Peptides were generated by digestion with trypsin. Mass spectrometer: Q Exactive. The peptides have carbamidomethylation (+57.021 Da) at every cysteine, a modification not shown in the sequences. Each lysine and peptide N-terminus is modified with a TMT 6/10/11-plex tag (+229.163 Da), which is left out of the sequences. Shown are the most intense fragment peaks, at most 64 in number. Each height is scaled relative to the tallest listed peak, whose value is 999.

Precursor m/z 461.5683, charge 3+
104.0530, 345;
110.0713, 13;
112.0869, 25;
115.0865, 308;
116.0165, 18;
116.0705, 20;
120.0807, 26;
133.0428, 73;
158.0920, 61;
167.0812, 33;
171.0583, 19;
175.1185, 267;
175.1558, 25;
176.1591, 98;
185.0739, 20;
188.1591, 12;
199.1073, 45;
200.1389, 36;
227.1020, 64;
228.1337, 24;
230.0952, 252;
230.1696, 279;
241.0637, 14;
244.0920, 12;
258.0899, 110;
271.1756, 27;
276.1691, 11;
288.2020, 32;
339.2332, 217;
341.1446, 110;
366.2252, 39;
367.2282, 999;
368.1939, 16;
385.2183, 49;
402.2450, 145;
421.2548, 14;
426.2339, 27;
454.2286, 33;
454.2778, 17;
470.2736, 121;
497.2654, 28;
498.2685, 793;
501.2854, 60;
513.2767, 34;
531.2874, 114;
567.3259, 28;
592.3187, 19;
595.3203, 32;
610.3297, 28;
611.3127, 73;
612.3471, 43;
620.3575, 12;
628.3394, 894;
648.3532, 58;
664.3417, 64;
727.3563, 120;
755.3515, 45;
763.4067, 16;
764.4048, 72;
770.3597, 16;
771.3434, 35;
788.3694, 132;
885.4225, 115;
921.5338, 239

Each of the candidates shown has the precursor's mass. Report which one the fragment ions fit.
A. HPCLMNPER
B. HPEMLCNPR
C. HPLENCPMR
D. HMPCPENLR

Which one? D, HMPCPENLR.

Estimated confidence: 99%
Ions assigned:
367.2282,b1
628.3394,y5
498.2685,b2
104.0530,imm M
230.1696,tag ion
175.1185,y1
230.0952,int. PC-CO
339.2332,a1
402.2450,y3
788.3694,y6
470.2736,a2
727.3563,a4
885.4225,y7
531.2874,y4
341.1446,int. PEN
258.0899,int. PC
611.3127,y5-NH3
133.0428,imm C(cam)
227.1020,int. PE
158.0920,y1-NH3
385.2183,y3-NH3
755.3515,b4
199.1073,int. PE-CO
200.1389,int. NL-CO
771.3434,y6-NH3
513.2767,y4-H2O
454.2286,int. PENL
288.2020,y2
595.3203,b3
567.3259,a3
610.3297,y5-H2O
271.1756,y2-NH3
112.0869,imm R-NH3
228.1337,int. NL
770.3597,y6-H2O
110.0713,imm H
244.0920,int. EN